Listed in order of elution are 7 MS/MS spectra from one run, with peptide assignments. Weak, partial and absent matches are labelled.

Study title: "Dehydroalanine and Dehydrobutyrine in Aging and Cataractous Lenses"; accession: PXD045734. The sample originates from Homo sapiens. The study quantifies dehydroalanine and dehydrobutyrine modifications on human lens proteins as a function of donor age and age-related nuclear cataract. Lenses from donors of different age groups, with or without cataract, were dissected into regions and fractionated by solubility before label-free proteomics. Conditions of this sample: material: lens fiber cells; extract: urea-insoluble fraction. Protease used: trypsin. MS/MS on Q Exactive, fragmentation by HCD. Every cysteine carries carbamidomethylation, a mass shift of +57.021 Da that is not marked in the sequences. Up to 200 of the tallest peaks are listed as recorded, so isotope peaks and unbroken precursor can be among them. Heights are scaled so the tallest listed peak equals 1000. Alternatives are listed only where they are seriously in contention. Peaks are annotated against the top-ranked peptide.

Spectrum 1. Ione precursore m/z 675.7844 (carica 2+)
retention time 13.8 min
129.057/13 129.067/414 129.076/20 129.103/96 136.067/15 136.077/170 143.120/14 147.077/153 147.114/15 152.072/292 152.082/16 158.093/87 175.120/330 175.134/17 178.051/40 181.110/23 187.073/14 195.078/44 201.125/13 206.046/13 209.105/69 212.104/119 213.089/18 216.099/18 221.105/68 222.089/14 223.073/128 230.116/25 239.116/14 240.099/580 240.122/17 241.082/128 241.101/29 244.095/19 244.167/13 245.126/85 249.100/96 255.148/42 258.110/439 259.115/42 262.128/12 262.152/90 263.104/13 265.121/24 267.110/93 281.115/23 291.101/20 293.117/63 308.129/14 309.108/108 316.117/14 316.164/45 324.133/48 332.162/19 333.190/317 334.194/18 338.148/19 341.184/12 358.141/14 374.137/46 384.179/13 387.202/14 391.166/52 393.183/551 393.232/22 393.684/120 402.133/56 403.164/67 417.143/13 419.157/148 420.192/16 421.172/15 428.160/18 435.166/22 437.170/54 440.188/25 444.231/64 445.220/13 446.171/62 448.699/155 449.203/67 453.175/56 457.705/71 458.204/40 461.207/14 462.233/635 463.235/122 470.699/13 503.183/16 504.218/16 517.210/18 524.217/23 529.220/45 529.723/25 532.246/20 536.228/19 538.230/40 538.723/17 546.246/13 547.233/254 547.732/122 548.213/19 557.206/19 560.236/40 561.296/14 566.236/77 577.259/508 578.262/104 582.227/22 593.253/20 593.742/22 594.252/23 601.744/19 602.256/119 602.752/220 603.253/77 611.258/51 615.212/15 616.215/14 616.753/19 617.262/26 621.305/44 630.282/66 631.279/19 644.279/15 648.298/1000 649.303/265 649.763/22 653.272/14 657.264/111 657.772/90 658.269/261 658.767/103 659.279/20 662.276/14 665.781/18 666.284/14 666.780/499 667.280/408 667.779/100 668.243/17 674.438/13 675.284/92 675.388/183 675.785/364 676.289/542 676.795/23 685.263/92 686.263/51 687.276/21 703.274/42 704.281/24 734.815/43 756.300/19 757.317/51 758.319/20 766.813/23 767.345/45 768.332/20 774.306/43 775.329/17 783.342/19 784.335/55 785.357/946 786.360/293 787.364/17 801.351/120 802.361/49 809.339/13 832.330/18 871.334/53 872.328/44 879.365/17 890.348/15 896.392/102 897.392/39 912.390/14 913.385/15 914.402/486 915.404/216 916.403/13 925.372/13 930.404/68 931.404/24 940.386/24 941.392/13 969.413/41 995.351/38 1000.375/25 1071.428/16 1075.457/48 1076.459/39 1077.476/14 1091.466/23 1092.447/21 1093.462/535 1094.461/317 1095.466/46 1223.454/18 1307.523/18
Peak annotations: nothing assigned
Proposed sequence: no peptide assigned

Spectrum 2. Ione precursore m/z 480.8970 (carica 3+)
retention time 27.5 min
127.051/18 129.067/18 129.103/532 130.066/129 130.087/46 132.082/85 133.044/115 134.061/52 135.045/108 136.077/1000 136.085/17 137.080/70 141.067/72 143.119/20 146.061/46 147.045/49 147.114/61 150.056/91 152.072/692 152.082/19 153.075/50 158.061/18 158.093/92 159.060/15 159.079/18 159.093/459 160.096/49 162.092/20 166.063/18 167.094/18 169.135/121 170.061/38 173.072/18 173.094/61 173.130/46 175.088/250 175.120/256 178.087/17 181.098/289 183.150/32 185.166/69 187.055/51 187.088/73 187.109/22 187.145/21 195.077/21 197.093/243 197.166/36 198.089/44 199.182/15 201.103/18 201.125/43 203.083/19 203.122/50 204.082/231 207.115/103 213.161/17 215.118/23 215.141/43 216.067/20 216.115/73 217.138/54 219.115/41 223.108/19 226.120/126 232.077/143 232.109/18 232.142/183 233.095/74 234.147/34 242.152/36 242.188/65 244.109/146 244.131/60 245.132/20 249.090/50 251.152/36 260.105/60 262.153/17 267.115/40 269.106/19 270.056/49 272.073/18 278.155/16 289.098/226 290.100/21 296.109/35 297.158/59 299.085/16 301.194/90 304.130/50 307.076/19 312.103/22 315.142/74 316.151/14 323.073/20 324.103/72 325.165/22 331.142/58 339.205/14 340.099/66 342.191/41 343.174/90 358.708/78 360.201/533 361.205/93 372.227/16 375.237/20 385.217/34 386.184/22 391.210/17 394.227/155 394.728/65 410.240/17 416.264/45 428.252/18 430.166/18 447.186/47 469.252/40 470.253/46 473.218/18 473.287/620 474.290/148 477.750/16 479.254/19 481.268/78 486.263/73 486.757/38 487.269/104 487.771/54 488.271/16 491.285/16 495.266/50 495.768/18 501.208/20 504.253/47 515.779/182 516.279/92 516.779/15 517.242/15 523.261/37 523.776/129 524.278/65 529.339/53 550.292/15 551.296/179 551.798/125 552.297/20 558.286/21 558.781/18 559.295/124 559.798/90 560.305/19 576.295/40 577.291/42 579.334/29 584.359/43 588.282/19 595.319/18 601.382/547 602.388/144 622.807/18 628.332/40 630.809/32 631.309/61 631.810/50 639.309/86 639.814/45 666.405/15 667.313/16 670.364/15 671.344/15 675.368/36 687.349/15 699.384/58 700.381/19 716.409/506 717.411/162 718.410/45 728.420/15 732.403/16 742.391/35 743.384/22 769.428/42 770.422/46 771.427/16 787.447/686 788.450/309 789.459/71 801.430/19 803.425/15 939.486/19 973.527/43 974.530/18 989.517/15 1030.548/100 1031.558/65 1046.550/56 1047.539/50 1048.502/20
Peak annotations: y1 +R at 175.120, y2 +G at 232.142, y3 +Q at 360.201, y4 +I at 473.287, y5 +K at 601.382, y5 2+ at 301.194, y6 +D at 716.409, y6 2+ at 358.708, y7 +A at 787.447, y7 2+ at 394.227, y8 +W(ox) at 989.517, y8 2+ at 495.266, y9 +G at 1046.550, y9 2+ at 523.776, y10 2+ +A at 559.295, y11 2+ +C at 639.309, b2 +YC at 324.103, y1-NH3 at 158.093, y2-NH3 at 215.118, y3-H2O at 342.191, y3-NH3 at 343.174, y5-NH3 at 584.359, y6-NH3 at 699.384, y7-NH3 at 770.422, y8-H2O 2+ at 486.263, y10-H2O 2+ at 550.292, a2 at 296.109, int AG at 129.067, int CA-CO at 204.082, int CA at 232.077, int GW(ox)-CO at 232.109, int IQ at 242.152, int KI at 242.188, int DK at 244.131, int GW(ox) at 260.105, int CAG at 289.098, int AGW(ox) at 331.142, int ADKI at 428.252, int W(ox)ADK at 517.242, immonium C(cam) at 133.044, immonium Y at 136.077, immonium W at 159.093, immonium Y isotope at 137.080, immonium W isotope at 160.096, int DK isotope at 245.132, int CAG isotope at 290.100, y3 isotope at 361.205, y7 2+ isotope at 394.728, y4 isotope at 474.290, y8 2+ isotope at 495.768, y9 2+ isotope at 524.278, y10 2+ isotope at 559.798, y10 2+ 2nd isotope at 560.305, y5 isotope at 602.388, y11 2+ isotope at 639.814, y6 isotope at 717.411, y6 2nd isotope at 718.410, y7-NH3 isotope at 771.427, y7 isotope at 788.450, y7 2nd isotope at 789.459
Proposed sequence: YCAGW(ox)ADKIQGR (50%)

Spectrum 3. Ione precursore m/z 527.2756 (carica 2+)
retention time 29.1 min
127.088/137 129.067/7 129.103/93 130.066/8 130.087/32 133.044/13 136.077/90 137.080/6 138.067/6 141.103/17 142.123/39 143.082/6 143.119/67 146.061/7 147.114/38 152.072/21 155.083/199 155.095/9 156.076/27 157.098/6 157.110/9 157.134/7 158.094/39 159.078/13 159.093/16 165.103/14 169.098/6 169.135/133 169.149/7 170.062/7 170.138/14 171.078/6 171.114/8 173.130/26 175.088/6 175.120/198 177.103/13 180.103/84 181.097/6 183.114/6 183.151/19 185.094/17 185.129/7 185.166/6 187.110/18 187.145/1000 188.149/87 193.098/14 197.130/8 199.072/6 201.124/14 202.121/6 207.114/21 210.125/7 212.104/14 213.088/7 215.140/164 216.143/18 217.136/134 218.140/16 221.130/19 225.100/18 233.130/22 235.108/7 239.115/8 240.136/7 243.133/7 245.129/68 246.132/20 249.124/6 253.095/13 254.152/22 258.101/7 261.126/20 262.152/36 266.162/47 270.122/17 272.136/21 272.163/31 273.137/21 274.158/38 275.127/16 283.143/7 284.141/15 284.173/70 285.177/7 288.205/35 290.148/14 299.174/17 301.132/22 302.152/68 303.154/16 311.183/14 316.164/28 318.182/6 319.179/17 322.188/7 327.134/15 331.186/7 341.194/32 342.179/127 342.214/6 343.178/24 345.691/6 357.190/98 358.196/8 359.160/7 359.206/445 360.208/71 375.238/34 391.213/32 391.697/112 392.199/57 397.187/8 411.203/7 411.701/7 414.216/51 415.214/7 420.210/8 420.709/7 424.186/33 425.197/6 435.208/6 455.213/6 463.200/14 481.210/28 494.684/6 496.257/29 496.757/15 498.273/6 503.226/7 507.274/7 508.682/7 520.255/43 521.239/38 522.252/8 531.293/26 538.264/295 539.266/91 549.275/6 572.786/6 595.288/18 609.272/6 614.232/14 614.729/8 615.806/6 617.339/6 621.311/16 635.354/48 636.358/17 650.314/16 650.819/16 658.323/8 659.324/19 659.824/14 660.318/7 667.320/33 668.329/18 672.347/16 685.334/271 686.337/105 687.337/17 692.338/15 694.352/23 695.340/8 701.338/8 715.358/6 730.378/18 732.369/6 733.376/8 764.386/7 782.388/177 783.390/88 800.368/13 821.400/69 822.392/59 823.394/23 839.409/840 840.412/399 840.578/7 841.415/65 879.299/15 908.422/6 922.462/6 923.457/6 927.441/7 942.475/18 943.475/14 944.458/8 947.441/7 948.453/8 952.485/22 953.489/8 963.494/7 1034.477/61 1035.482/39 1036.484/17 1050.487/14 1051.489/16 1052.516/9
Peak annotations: nothing assigned
Proposed sequence: unidentified

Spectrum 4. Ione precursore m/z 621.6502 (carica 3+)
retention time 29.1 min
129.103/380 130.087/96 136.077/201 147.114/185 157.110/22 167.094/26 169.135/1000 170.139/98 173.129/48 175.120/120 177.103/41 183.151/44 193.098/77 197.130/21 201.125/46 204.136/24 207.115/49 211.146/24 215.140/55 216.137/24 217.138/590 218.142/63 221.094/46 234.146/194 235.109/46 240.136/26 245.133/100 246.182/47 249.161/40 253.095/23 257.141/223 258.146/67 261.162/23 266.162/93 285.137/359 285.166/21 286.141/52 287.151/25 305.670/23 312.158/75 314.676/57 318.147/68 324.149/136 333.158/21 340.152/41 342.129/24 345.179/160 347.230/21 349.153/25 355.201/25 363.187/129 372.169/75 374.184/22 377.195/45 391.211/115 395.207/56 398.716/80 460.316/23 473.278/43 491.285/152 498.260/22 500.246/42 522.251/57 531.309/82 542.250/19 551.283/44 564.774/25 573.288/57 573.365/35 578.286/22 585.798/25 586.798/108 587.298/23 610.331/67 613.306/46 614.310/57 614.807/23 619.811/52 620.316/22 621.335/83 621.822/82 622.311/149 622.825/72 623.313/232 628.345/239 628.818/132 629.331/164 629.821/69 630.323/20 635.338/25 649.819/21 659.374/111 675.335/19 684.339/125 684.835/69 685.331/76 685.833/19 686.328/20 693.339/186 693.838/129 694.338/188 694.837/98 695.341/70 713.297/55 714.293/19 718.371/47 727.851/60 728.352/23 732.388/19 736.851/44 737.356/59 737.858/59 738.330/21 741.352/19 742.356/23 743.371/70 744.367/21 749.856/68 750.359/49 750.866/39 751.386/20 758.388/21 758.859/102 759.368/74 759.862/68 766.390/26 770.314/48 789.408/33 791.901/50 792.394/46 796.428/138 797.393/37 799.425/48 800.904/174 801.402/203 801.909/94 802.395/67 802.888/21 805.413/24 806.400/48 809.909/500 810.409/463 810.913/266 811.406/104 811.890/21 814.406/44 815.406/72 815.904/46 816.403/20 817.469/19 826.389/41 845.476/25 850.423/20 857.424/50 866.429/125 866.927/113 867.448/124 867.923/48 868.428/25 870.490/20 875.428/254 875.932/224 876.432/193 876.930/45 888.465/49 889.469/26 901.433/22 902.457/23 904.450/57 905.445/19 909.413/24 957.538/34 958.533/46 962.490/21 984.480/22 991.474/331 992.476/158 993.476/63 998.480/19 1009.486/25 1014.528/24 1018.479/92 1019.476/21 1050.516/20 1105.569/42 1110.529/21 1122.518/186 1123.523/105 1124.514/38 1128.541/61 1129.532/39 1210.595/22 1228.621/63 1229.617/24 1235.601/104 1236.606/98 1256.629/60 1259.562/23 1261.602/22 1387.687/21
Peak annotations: y1 +K at 147.114, y3 2+ +EH at 207.115, y12 2+ at 766.390, y13 2+ +S at 809.909, y14 2+ +M at 875.428, b2 +LM at 245.133, b5 +SFR at 635.338, y1-H2O at 129.103, y1-NH3 at 130.087, y2-H2O at 266.162, y3-H2O at 395.207, y10-H2O at 1210.595, y11-NH3 2+ at 684.339, y13-H2O 2+ at 800.904, y13-NH3 2+ at 801.402, y14-H2O 2+ at 866.429, a2 at 217.138, int SFR at 391.211, int MSFR at 522.251, a2 isotope at 218.142, y11-NH3 2+ isotope at 684.835, y11-NH3 2+ 2nd isotope at 685.331, y11-NH3 2+ 3rd isotope at 685.833, y13-NH3 2+ isotope at 801.909, y13 2+ isotope at 810.409, y13 2+ 2nd isotope at 810.913, y14-H2O 2+ isotope at 866.927, y14 2+ isotope at 875.932, y14 2+ 2nd isotope at 876.432, y14 2+ 3rd isotope at 876.930
Proposed sequence: LMSFRP(ox)IKM(ox)DAQEHK (35%); LMSFRPIKM(ox)DAQEH(ox)K (5%)
The doubt is over which residue is modified.

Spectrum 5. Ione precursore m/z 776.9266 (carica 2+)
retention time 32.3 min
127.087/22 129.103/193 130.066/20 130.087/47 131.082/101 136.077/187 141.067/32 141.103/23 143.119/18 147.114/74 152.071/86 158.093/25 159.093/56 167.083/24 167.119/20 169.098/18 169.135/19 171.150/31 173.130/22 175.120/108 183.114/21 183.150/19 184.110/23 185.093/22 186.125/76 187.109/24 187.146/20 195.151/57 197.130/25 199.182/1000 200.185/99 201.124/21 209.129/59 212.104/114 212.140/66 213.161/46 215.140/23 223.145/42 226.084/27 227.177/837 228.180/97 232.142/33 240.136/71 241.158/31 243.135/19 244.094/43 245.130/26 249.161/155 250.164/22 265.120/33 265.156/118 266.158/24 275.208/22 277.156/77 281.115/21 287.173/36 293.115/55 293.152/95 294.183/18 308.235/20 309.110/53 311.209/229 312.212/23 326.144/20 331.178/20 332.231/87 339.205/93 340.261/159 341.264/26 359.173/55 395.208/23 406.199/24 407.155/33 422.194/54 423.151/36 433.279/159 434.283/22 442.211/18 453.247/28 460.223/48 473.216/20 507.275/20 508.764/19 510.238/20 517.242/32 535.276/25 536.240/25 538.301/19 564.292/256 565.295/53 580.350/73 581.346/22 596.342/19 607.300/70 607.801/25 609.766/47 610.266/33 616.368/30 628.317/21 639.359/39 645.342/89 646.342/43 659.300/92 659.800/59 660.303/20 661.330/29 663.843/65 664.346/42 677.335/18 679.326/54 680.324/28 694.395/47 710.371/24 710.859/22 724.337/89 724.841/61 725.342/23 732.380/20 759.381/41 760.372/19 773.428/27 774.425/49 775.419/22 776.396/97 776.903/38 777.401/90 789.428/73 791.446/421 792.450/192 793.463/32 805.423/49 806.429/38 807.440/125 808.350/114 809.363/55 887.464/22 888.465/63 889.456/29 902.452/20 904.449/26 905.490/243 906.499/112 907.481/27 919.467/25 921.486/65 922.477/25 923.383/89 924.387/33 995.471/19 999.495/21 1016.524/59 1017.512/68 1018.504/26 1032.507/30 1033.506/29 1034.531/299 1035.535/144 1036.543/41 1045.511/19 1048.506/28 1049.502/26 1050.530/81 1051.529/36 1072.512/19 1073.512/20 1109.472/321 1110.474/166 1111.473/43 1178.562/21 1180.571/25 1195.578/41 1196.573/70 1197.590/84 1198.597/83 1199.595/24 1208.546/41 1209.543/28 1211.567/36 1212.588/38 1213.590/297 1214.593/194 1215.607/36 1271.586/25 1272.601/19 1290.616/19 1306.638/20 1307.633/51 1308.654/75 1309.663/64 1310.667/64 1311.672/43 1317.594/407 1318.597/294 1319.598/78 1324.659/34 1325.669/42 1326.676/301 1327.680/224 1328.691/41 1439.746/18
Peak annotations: nothing assigned
Proposed sequence: no reliable match

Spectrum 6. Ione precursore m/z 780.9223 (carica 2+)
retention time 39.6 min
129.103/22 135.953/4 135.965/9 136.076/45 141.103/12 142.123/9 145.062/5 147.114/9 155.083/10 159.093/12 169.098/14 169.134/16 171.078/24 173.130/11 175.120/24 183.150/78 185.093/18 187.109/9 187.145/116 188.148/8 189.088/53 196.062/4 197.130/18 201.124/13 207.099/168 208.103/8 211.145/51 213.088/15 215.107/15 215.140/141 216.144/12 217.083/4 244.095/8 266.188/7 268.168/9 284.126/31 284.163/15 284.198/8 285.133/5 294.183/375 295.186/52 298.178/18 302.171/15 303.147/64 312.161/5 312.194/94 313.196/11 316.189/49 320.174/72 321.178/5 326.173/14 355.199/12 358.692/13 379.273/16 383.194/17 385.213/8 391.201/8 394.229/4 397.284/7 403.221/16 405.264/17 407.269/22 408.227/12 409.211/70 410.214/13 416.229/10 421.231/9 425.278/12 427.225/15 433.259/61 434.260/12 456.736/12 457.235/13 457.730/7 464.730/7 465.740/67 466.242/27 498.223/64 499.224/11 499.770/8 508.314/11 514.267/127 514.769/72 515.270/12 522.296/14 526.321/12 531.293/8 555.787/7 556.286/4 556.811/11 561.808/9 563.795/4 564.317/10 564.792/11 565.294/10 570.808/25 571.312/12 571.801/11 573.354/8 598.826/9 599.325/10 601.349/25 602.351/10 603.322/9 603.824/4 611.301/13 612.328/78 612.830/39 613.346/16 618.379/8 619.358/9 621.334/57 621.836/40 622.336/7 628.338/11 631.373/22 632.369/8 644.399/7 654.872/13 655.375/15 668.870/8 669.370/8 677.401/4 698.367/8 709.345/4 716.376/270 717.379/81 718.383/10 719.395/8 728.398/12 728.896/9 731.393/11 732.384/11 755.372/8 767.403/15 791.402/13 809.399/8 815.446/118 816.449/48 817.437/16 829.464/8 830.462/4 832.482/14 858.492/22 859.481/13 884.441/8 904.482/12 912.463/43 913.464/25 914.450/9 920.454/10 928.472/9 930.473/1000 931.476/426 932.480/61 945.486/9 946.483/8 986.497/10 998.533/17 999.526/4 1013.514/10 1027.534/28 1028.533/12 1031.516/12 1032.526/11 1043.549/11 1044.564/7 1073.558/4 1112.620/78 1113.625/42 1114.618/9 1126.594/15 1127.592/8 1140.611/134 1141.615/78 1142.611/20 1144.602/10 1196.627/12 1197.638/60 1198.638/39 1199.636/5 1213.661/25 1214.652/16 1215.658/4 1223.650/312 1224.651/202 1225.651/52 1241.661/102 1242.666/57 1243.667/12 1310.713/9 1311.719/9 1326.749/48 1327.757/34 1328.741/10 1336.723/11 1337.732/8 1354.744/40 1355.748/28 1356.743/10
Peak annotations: y2 +TS at 207.099, y4 +TI at 421.231, y6 +PL at 631.373, b2 +YR at 320.174, b3 +I at 433.259, b5 +PA at 601.349, b6 +D at 716.376, b7 +V at 815.446, b7 2+ at 408.227, b8 +D at 930.473, b8 2+ at 465.740, b9 +P at 1027.534, b9 2+ at 514.267, b10 +L at 1140.611, b10 2+ at 570.808, b11 +T at 1241.661, b11 2+ at 621.334, b12 +I at 1354.744, b13 2+ +T at 728.398, y2-H2O at 189.088, y3-H2O at 302.171, y4-H2O at 403.221, y10-H2O at 1013.514, b2-NH3 at 303.147, b3-NH3 at 416.229, b6-H2O at 698.367, b8-H2O at 912.463, b8-H2O 2+ at 456.736, b10-H2O 2+ at 561.808, b11-H2O at 1223.650, b11-H2O 2+ at 612.328, b12-H2O at 1336.723, b12-H2O 2+ at 668.870, b13-H2O 2+ at 719.395, a3 at 405.264, a5 at 573.354, a9 at 999.526, a10 at 1112.620, a11 at 1213.661, a12 at 1326.749, int PA-CO at 141.103, int PA at 169.098, int IP-CO at 183.150, int DP-CO at 185.093, int LT-CO at 187.145, int LT-H2O at 197.130, int IP at 211.145, int DP at 213.088, int LT at 215.140, int PAD at 284.126, int PLT-H2O at 294.183, int TIT-H2O at 298.178, int PLT at 312.194, int TIT at 316.189, int DPL at 326.173, int PADV at 383.194, int PLTI at 425.278, int DPLT at 427.225, int PADVD at 498.223, immonium Y at 136.076, int LT-CO isotope at 188.148, y2 isotope at 208.103, int LT isotope at 216.144, int PLT-H2O isotope at 295.186, int PLT isotope at 313.196, b2 isotope at 321.178, b3 isotope at 434.260, b8-H2O 2+ isotope at 457.235, b8 2+ isotope at 466.242, int PADVD isotope at 499.224, b9 2+ isotope at 514.769, b9 2+ 2nd isotope at 515.270, b10 2+ isotope at 571.312, b5 isotope at 602.351, b11-H2O 2+ isotope at 612.830, b11 2+ isotope at 621.836, b11 2+ 2nd isotope at 622.336, b12-H2O 2+ isotope at 669.370, b6 isotope at 717.379, b6 2nd isotope at 718.383, b13 2+ isotope at 728.896, b7 isotope at 816.449, b8-H2O isotope at 913.464, b8 isotope at 931.476, b8 2nd isotope at 932.480, b9 isotope at 1028.533, a10 isotope at 1113.625, b10 isotope at 1141.615, b10 2nd isotope at 1142.611, b11-H2O isotope at 1224.651, b11-H2O 2nd isotope at 1225.651, b11 isotope at 1242.666, b11 2nd isotope at 1243.667, a12 isotope at 1327.757, b12-H2O isotope at 1337.732, b12 isotope at 1355.748, b12 2nd isotope at 1356.743
Proposed sequence: YRIPADVDPLTITS (99%)
Mods: none | Formula: C70H113N17O23 | Error: +6.7 ppm | Explained intensity: 83% | From protein: Alpha-crystallin B chain (CRYAB, P02511) | Termini: one end was not made by the enzyme

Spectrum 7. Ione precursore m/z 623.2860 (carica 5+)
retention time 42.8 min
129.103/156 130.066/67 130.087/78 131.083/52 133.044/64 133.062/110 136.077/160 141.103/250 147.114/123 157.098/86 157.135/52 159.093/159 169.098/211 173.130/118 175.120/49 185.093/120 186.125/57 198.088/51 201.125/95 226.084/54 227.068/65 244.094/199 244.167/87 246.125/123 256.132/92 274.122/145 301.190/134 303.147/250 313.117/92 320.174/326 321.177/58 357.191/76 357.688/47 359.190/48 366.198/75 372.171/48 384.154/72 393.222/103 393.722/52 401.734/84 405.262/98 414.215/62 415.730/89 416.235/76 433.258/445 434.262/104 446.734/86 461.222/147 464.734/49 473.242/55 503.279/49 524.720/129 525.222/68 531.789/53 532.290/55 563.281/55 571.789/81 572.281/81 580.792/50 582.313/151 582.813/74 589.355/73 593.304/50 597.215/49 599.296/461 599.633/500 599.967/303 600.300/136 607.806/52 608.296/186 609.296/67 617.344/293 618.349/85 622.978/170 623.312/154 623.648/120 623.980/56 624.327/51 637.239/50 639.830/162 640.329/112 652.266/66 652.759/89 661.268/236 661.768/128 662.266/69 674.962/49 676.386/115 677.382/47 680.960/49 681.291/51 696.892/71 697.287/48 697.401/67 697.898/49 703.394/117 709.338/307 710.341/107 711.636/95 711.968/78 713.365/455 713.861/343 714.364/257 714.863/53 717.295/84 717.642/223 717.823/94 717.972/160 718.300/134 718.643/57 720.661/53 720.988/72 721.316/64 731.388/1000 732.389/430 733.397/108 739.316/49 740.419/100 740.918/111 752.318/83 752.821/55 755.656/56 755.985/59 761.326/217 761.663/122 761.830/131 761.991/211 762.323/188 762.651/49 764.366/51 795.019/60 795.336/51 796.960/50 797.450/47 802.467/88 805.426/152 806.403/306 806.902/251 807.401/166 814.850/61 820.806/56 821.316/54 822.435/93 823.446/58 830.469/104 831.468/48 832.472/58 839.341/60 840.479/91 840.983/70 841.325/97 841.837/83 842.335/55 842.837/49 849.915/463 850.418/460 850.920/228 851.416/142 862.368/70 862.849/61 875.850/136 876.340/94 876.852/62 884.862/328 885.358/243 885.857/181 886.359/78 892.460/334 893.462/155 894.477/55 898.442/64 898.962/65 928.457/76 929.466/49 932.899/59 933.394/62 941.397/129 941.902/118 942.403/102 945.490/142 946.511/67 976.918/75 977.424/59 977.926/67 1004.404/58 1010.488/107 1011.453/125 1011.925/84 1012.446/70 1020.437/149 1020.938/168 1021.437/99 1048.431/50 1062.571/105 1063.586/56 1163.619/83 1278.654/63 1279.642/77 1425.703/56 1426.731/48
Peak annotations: y1 +K at 147.114, y2 +P at 244.167, y3 +G at 301.190, y4 +C at 461.222, y5 +F at 608.296, y6 +T at 709.338, y9 +GML at 1010.488, y12 2+ +SAD(ca) at 661.268, y14 2+ +SL at 761.326, y16 2+ +SC at 884.862, y17 2+ +L at 941.397, y18 2+ +A at 976.918, y19 2+ +S at 1020.437, b2 +YR at 320.174, b3 +L at 433.258, b5 +PS at 617.344, b6 +N at 731.388, b6 2+ at 366.198, b7 2+ +V at 415.730, b8 +D at 945.490, b8 2+ at 473.242, b10 2+ +QS at 580.792, y1-H2O at 129.103, y1-NH3 at 130.087, y12-H2O 2+ at 652.266, y12-NH3 2+ at 652.759, y14-H2O 2+ at 752.318, y16-H2O 2+ at 875.850, y16-NH3 2+ at 876.340, y17-NH3 2+ at 932.899, y19-NH3 2+ at 1011.925, b2-NH3 at 303.147, b6-H2O 2+ at 357.191, b6-NH3 2+ at 357.688, b8-NH3 at 928.457, b8-NH3 2+ at 464.734, b10-H2O 2+ at 571.789, b10-NH3 2+ at 572.281, a3 at 405.262, a6 at 703.394, int PS-CO at 157.098, int LS-CO at 173.130, int PS at 185.093, int LS at 201.125, int DQ at 244.094, immonium C(cam) at 133.044, immonium Y at 136.077, b2 isotope at 321.177, b7 2+ isotope at 416.235, b3 isotope at 434.262, y5 isotope at 609.296, b5 isotope at 618.349, y12 2+ isotope at 661.768, y12 2+ 2nd isotope at 662.266, y6 isotope at 710.341, b6 isotope at 732.389, b6 2nd isotope at 733.397, y14-H2O 2+ isotope at 752.821, y14 2+ isotope at 761.830, y16 2+ isotope at 885.358, y16 2+ 2nd isotope at 885.857, y16 2+ 3rd isotope at 886.359, b8-NH3 isotope at 929.466, y17-NH3 2+ isotope at 933.394, y17 2+ isotope at 941.902, y17 2+ 2nd isotope at 942.403, y18 2+ isotope at 977.424, y18 2+ 2nd isotope at 977.926, y19 2+ isotope at 1020.938, y19 2+ 2nd isotope at 1021.437
Proposed sequence: YRLPSNVDQSALSCSLSADGMLTFCGPK and a calcium ion in place of two protons (+37.947 Da), position not fixed by the fragments (90%)
From protein: Alpha-crystallin A chain (CRYAA, P02489)